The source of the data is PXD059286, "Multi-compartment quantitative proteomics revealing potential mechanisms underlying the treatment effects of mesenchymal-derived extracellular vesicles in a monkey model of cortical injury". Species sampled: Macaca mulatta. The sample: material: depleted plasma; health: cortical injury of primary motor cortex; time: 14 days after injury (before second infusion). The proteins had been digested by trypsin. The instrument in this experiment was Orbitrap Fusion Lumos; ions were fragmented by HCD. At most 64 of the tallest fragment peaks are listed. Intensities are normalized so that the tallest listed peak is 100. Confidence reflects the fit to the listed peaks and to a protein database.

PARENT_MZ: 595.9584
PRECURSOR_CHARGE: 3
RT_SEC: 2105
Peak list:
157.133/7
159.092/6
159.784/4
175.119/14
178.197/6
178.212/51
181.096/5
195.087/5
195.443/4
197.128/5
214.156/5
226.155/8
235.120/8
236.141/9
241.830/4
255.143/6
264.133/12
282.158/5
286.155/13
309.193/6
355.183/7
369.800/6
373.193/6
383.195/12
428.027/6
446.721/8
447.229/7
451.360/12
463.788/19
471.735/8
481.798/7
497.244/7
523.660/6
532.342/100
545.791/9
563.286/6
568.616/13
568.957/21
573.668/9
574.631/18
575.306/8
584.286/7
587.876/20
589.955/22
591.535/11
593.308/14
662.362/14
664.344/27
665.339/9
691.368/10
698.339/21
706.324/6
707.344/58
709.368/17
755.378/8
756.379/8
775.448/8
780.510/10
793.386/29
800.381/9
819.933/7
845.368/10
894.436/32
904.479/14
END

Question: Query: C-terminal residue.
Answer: Arginine, symbol R.

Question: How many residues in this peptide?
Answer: 16 residues in total.

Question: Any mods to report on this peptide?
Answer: Yes. To report: oxidation on M1.

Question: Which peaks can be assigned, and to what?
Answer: 175.119 [y1] | 593.308 [y5] | 664.344 [y6] | 793.386 [y7] | 894.436 [y8] | 707.344 [y13^2+] | 373.193 [b3] | 264.133 [b5^2+] | 755.378 [b7] | 446.721 [b8^2+] | 497.244 [b9^2+] | 255.143 [y2-NH3] | 698.339 [y13-H2O^2+] | 181.096 [b2-CH4SO] | 309.193 [b3-CH4SO] | 355.183 [b3-H2O] | 589.955 [precursor-H2O^3+] | 383.195 [PGLD internal]

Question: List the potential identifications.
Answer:
#1 M[+15.9949]PKPGLDHTEASFSPR 0.99

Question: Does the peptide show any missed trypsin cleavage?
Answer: None were missed.

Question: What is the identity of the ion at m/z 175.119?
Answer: The peak at m/z 175.119 is the ion y1, which here means the last residue (R), charge 1+.

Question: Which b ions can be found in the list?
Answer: b3, b5, b7, b8 and b9.

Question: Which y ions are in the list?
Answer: y1, y5, y6, y7, y8 and y13.